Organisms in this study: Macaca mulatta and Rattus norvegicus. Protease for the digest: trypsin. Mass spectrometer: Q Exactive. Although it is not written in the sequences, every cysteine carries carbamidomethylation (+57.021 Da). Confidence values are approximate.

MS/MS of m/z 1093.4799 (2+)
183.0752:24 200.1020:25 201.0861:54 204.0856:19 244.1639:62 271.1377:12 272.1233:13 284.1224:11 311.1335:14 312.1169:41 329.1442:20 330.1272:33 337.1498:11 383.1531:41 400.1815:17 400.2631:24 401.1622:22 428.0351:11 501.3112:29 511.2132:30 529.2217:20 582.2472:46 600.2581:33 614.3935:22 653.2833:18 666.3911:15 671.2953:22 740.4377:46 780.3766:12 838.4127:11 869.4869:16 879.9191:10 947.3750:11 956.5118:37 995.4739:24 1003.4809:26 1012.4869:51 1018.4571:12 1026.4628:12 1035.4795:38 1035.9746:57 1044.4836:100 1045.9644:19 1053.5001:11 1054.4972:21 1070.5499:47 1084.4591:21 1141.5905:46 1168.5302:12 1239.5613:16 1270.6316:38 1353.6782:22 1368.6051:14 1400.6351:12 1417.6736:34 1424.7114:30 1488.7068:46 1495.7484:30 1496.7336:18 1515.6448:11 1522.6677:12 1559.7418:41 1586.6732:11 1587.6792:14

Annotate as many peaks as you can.
244.16 y_2 +PK, 400.26 y_3 +R, 501.31 y_4 +T, 614.39 y_5 +L, 838.41 y_7 +GS(ph), 1054.50 y_9 +SE, 1168.53 y_10 +N, 1239.56 y_11 +A, 1368.61 y_12 +E, 1515.64 y_13 +M(ox), 1586.67 y_14 +A, 201.09 b_2 +EA, 330.13 b_3 +E, 401.16 b_4 +A, 529.22 b_5 +Q, 600.26 b_6 +A, 671.30 b_7 +A, 947.38 b_9 +M(ox)E, 740.44 y_7-H3PO4, 869.49 y_8-H3PO4, 956.51 y_9-H3PO4, 1070.55 y_10-H3PO4, 1141.59 y_11-H3PO4, 1270.63 y_12-H3PO4, 1417.67 y_13-H3PO4, 1488.71 y_14-H3PO4, 1559.74 y_15-H3PO4, 780.38 y_15-H3PO4^2+, 879.92 y_17-H3PO4^2+, 183.08 b_2-H2O, 312.12 b_3-H2O, 383.15 b_4-H2O, 511.21 b_5-H2O, 582.25 b_6-H2O, 653.28 b_7-H2O, 1044.48 p-H3PO4^2+, 1084.46 p-H2O^2+, 200.10 AQ internal, 271.14 AQA internal, 272.12 AEA internal, 311.13 EAQ-H2O internal, 329.14 EAQ internal, 400.18 AEAQ internal, 1587.68 y_14 13C

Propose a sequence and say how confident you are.
EAEAQAAM(ox)EANSEGS(ph)LTRPK
Certainty: high
Other candidates: none close

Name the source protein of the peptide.
Complexin-1 (Cplx1, P63041, Rattus norvegicus), residues 79 to 98 (shared; other genes: 1).

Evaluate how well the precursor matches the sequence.
The calculated m/z equals 1093.4752; accordingly, the error equals +4.3 ppm.